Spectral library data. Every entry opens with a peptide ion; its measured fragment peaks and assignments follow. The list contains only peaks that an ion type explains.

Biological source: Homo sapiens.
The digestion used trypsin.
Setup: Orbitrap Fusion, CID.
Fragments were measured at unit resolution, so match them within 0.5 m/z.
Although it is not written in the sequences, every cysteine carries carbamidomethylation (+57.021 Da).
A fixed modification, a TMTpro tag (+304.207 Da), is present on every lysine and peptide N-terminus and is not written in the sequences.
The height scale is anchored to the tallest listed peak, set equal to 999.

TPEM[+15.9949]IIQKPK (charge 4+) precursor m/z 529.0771
274.76; 212 (y2++)
446.84; 288 (b5++)
503.49; 670 (b6++ or b2)
548.36; 999 (y2)
549.29; 272 (y2 iso1)
554.90; 563 (y4++)
567.39; 107 (b7++)
783.66; 272 (b8++)
Confidence: 99%